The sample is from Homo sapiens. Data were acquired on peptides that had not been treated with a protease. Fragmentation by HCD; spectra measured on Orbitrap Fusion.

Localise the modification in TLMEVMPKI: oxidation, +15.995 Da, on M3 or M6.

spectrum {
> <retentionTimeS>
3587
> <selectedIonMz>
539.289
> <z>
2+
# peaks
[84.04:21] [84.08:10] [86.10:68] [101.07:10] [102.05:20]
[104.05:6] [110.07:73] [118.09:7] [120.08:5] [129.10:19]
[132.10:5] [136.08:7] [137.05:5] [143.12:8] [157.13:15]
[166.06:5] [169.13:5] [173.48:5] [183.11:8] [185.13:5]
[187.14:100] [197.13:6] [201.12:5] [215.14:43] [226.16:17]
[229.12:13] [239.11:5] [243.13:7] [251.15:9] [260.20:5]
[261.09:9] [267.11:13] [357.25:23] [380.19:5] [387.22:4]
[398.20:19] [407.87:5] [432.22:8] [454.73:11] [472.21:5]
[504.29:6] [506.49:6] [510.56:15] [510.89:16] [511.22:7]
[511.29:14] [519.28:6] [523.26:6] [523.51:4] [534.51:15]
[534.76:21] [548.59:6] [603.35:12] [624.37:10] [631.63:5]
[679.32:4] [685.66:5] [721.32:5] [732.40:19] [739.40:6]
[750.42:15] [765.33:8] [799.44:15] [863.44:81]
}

The site turns out to be M6: TLMEVM[Oxidation]PKI. Take y4 at 504.29, y5 at 603.35 and y6 at 732.40: this evidence fits M6 and not M3.

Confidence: 0.99
Annotated peaks: {"imm. E-18": 84.04, "imm. K-17": 84.08, "imm. L/I": 86.10, "imm. E": 102.05, "imm. M": 104.05, "y1": 132.10, "a2": 187.14, "b2-18": 197.13, "int(EV-28)": 201.12, "b2": 215.14, "int(PK)": 226.16, "int(EV)": 229.12, "y2": 260.20, "int(ME)": 261.09, "y3": 357.25, "y7^2+": 432.22, "y4": 504.29, "y5": 603.35, "b6": 721.32, "y6": 732.40, "y7-64": 799.44, "y7": 863.44}